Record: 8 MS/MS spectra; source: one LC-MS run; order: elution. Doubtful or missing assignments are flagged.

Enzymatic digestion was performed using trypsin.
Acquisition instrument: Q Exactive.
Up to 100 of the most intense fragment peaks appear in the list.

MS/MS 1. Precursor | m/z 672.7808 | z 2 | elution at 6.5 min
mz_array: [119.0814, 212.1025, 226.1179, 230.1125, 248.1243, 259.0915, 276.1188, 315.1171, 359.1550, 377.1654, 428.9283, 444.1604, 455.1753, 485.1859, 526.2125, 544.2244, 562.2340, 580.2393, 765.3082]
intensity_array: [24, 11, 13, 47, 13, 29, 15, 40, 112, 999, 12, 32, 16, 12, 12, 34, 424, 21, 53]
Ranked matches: no reliable match

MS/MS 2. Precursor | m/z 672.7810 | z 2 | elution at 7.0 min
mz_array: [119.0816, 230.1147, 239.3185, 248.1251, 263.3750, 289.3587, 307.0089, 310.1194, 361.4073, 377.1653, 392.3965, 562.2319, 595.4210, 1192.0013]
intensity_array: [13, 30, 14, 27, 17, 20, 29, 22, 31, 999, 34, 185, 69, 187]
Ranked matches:
1) TSSESSWDGSSSK	outside chance, 25%
2) something unlisted	favoured, 75%
Labelled peaks: 248.1251: a3

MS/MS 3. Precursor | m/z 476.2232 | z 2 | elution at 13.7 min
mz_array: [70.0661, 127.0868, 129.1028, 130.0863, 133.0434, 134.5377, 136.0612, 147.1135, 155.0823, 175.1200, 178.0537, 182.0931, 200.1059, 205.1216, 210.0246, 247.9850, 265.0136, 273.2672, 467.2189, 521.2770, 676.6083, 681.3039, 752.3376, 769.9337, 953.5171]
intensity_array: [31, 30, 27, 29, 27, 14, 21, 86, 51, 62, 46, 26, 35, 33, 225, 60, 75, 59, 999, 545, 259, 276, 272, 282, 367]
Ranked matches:
1) QAAC[Carbamidomethyl]TC[Carbamidomethyl]LK	favoured, 80%
2) something unlisted	outside chance, 20%
Labelled peaks: 129.1028: y1-H2O; 130.0863: y1-NH3; 133.0434: immonium C(cam); 147.1135: y1; 182.0931: b2-H2O; 200.1059: b2; 467.2189: precursor-H2O^2; 521.2770: y4; 681.3039: y5; 752.3376: y6

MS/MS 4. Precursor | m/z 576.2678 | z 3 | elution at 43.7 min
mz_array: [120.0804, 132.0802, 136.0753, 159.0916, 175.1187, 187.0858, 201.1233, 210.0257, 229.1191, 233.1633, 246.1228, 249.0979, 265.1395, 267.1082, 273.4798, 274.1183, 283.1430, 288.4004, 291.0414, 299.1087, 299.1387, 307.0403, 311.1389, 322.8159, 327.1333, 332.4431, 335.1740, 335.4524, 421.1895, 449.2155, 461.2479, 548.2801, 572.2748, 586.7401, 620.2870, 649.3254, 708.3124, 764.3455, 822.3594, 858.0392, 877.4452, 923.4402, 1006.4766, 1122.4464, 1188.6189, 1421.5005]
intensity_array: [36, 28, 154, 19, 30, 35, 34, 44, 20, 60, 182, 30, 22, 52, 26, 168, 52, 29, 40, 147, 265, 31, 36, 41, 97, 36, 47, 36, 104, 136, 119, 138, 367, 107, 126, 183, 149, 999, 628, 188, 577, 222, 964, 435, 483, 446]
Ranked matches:
1) SWFYHELDSTSQAR	secure, 98%
Monoisotopic mass: 1725.7747 Da | Mass error: +4.0 ppm | Matched intensity: 51% | Order taken from the database: S1-W2, S9-T10, S11-A13
Labelled peaks: 120.0804: immonium F; 136.0753: immonium Y; 159.0916: immonium W; 175.1187: y1; 201.1233: internal LD-CO; 229.1191: internal LD; 246.1228: a2; 249.0979: internal HE-H2O; 267.1082: internal HE; 274.1183: b2; 283.1430: internal FY-CO; 311.1389: internal FY; 421.1895: b3; 461.2479: y4; 572.2748: y10^2; 649.3254: y6; 764.3455: y7; 877.4452: y8; 1006.4766: y9

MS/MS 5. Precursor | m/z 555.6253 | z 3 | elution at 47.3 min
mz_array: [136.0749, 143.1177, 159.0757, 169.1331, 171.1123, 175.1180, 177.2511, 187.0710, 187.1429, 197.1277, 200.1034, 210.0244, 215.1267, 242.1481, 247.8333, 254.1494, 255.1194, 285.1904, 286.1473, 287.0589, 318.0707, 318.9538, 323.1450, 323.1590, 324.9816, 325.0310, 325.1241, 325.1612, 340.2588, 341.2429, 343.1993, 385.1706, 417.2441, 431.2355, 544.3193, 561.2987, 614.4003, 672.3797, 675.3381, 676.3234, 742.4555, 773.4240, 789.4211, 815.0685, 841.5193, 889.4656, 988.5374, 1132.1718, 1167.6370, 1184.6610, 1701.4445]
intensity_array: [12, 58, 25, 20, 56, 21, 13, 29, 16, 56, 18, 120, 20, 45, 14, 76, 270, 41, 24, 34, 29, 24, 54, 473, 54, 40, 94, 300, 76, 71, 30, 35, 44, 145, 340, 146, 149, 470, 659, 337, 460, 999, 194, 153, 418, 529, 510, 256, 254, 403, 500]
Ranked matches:
1) DASTLQYLTQIQQR	probable, 90%
Monoisotopic mass: 1663.8529 Da | Mass error: +0.7 ppm | Matched intensity: 23% | Order taken from the database: D1-A2, S3-L8
Labelled peaks: 136.0749: immonium Y; 159.0757: a2; 175.1180: y1; 187.0710: b2; 286.1473: y2-NH3; 343.1993: internal TLQ; 431.2355: y3; 544.3193: y4; 672.3797: y5; 773.4240: y6
Probably co-isolated: AVAAGIPVVTINSGIER [z=3] - 171.1123: b2; 242.1481: b3; 417.2441: y3; 561.2987: y5; 675.3381: y6; 988.5374: y9; 1184.6610: y11

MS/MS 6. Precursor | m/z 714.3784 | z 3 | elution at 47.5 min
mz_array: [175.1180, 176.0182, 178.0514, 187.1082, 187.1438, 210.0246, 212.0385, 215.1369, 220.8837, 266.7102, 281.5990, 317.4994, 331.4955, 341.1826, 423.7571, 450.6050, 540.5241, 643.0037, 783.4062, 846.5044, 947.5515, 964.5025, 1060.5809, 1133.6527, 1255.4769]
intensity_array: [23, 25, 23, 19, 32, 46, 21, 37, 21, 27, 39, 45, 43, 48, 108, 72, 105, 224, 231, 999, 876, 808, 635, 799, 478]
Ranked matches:
1) LTPM[Oxidation]GEYTVSVTPDKLVFK	uncertain, 60%
2) something unlisted	uncertain, 40%
Labelled peaks: 187.1082: internal VS; 187.1438: a2; 215.1369: b2; 341.1826: internal PDK; 423.7571: y7^2; 846.5044: y7; 947.5515: y8; 1133.6527: y10

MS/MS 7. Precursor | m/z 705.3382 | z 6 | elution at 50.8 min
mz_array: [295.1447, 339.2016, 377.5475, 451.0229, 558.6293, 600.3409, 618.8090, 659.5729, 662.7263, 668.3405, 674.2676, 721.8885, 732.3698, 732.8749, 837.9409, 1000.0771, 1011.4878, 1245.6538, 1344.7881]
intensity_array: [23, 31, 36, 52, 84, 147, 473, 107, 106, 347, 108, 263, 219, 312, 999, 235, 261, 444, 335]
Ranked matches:
1) VEATDAQLQSNINYVC[Carbamidomethyl]SQGVDC[Carbamidomethyl]TPIQVGGSC[Carbamidomethyl]FKPNTIR	uncertain, 60%
2) something unlisted	uncertain, 40%
Labelled peaks: 339.2016: internal PIQ; 558.6293: y15^3; 600.3409: y5; 618.8090: y11^2; 668.3405: y12^2; 732.3698: y13^2; 732.8749: y13^2 13C

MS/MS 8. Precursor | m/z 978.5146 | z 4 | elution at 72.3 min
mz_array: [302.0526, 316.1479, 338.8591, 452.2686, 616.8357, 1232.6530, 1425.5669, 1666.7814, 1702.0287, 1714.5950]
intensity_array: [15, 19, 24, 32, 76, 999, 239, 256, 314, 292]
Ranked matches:
1) VSEVASLFQTDPISLLTTNAIDISYPDVENHILPAK	uncertain, 60%
2) something unlisted	uncertain, 40%
Labelled peaks: 316.1479: b3; 616.8357: y11^2; 1232.6530: y11